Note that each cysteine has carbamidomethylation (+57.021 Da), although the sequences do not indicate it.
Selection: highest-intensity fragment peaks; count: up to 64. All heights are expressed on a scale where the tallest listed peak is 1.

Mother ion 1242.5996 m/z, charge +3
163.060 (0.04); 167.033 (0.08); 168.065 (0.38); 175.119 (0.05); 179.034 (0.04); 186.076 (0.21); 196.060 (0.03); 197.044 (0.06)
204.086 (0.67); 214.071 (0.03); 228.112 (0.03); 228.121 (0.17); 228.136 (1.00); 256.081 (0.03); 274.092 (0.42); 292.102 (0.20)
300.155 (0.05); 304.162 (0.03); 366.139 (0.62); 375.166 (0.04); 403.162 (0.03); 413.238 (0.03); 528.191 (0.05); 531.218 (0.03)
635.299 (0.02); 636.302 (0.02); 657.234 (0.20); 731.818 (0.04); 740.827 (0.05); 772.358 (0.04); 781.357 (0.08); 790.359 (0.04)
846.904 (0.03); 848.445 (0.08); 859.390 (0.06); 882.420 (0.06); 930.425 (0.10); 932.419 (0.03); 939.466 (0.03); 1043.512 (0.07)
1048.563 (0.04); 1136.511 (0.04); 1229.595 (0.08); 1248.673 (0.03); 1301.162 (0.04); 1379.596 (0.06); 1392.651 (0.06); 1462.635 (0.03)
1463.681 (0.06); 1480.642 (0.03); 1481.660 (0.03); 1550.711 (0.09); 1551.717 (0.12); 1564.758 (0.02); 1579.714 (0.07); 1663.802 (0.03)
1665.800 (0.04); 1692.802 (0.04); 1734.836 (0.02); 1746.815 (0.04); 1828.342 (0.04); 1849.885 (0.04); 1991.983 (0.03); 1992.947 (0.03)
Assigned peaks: 175.12: y1 | 300.16: internal-ALD | 304.16: y2 | 375.17: a4 | 403.16: b4 | 413.24: internal-IALD | 531.22: b5 | 635.30: y5 | 731.82: b14-H2O 2+ | 740.83: b14 2+ | 772.36: y6 | 781.36: b15-H2O 2+ | 790.36: b15 2+ | 846.90: b16 2+ | 859.39: y7 | 882.42: b17 2+ | 930.43: y8 | 1043.51: y9 | 1136.51: b11 | 1229.60: y10 | 1379.60: b13 | 1392.65: y11 | 1462.64: b14-H2O | 1463.68: y12 | 1480.64: b14 | 1550.71: y13 | 1551.72: a15 | 1579.71: b15 | 1663.80: y14 | 1692.80: b16 | 1734.84: y15 | 1746.82: b17-NH3 | 1849.89: y16
Best match: (-17.03)-QGSFQGGFRSTQDTVIALDALSAYWIASHTTEER
Match confidence: firm
Formula: C164H245N45O55; Share of listed intensity explained: 26%; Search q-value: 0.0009; Neutral mass: 3724.777 Da; Order taken from the database: Q1-F4, G6-T11, Q12-D13, T30-E32

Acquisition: Sample details: material: serum. Protease used: trypsin. Peptides were fragmented with HCD.